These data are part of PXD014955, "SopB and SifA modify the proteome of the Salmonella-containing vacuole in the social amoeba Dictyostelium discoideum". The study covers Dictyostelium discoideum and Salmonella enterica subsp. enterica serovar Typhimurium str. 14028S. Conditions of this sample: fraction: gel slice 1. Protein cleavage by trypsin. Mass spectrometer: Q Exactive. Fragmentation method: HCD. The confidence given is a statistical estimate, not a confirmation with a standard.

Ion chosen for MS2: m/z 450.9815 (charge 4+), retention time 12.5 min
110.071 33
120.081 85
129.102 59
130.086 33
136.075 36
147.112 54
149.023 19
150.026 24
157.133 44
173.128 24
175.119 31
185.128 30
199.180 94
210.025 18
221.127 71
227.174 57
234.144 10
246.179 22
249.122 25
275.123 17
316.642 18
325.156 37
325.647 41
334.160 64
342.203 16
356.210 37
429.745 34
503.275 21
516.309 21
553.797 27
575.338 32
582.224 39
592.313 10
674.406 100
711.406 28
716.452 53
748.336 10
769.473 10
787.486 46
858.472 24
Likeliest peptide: GGDHNTITFFHNTIVK
Estimated confidence: 90%
Mass error: +0.8 ppm
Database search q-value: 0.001
Source protein: NACHT domain-containing protein (DDB_G0293032, Q54CE3)
Measured neutral mass: 1799.897 Da
Annotation: {"110.07": "imm(H)", "120.08": "imm(F)", "129.10": "y1-18", "130.09": "y1-17", "147.11": "y1", "246.18": "y2", "356.21": "y6^2", "429.75": "y7^2", "503.28": "y8^2", "553.80": "y9^2", "582.22": "b6", "711.41": "y6", "858.47": "y7"}